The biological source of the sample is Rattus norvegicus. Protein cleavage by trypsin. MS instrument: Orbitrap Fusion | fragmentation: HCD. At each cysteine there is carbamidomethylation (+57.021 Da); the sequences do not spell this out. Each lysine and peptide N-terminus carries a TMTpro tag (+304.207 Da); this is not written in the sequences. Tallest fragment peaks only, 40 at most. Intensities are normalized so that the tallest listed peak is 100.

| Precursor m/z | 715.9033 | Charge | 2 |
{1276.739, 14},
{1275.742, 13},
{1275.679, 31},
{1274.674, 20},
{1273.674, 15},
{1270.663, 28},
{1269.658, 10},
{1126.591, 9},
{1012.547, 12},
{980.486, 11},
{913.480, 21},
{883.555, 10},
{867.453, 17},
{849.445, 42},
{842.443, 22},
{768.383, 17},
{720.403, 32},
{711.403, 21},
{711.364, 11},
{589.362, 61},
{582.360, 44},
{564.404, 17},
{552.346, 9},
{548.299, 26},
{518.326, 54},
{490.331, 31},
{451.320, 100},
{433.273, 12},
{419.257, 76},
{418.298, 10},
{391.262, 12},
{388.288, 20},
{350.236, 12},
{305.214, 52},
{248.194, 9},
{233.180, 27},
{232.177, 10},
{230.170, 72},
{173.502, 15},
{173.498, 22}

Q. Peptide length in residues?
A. It contains 7 residues.

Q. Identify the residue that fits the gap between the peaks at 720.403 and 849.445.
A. Difference 129.042, in line with glutamate (E) (residue mass 129.043).

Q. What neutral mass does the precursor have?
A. 1429.792 Da, found by subtracting 1.00728 from the m/z and multiplying the difference by 2.

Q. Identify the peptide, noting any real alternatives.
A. {"NVAMEMK": "99%"}

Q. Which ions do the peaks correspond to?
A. {"451.320": "y1", "582.360": "y2", "711.403": "y3", "842.443": "y4", "913.480": "y5", "1012.547": "y6", "419.257": "b1", "518.326": "b2", "589.362": "b3", "720.403": "b4", "849.445": "b5", "980.486": "b6", "391.262": "a1", "490.331": "a2", "305.214": "cleaved tag"}